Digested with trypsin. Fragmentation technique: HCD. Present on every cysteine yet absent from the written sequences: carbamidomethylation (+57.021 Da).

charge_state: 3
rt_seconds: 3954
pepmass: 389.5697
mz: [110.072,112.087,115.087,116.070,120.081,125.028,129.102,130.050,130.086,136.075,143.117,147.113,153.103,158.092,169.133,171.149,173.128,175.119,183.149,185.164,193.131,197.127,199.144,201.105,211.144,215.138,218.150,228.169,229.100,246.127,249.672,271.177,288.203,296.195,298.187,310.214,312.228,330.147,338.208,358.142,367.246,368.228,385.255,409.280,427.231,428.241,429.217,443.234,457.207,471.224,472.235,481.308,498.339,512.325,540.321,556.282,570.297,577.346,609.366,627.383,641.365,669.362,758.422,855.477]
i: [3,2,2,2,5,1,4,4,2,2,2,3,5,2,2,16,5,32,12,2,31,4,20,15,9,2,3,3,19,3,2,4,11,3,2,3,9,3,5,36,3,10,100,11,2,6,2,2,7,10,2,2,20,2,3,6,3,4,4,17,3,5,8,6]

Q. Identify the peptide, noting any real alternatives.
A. {"VVLPMELPIR": "firm, 99%"}

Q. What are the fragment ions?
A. y_1 (175.12), y_2 (288.20), y_3 (385.26), y_3(2+) (193.13), y_4 (498.34), y_4(2+) (249.67), y_5 (627.38), y_6 (758.42), y_7 (855.48), y_7(2+) (428.24), b_2 (199.14), b_3 (312.23), b_4 (409.28), b_5 (540.32), b_6 (669.36), y_1-NH3 (158.09), y_2-NH3 (271.18), y_3-H2O (367.25), y_3-NH3 (368.23), y_4-NH3 (481.31), y_5-H2O (609.37), a_2 (171.15), a_5 (512.33), a_6 (641.37), LP-CO internal (183.15), PM-CO internal (201.11), LP internal (211.14), PM internal (229.10), VLP internal (310.21), PME internal (358.14), LPME internal (471.22), imm. R-NH3 (112.09)

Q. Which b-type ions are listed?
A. b2, b3, b4, b5 and b6.